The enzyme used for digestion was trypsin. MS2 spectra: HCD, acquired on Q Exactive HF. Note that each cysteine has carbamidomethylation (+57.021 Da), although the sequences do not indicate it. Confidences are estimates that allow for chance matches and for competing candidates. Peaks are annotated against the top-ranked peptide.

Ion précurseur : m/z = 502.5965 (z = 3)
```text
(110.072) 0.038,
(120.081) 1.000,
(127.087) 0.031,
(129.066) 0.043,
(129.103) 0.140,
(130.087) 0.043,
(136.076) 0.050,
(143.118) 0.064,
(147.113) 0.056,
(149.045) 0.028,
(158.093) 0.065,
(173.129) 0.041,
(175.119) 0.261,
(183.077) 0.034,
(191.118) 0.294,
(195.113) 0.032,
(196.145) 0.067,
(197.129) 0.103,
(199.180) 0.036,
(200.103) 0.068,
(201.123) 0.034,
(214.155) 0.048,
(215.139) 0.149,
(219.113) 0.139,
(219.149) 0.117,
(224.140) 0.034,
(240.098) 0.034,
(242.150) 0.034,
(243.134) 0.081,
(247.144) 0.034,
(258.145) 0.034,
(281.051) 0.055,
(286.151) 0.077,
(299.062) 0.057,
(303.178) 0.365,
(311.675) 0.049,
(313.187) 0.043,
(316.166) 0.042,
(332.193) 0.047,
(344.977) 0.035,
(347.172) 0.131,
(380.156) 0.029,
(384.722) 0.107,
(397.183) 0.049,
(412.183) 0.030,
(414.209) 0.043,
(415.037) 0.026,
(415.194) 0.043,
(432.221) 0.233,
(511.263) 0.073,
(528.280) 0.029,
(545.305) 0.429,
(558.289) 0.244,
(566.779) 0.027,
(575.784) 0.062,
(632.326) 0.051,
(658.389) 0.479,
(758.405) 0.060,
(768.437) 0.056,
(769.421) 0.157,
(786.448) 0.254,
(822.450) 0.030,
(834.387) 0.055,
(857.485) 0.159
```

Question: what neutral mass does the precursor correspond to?
Neutral mass: 1504.768 Da; formula: (m/z − 1.00728) × 3.

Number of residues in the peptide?
Length: 12 residues.

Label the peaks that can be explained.
303.178 y2
175.119 y1
215.139 a2
243.134 b2
286.151 y2-NH3
511.263 y8^2+
158.093 y1-NH3
575.784 y9^2+
834.387 y6-NH3
632.326 y10^2+
136.076 imm(Y)
311.675 y4^2+
566.779 y9-H2O^2+

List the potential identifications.
  ELLEAVNDRYQR (prob. 99%)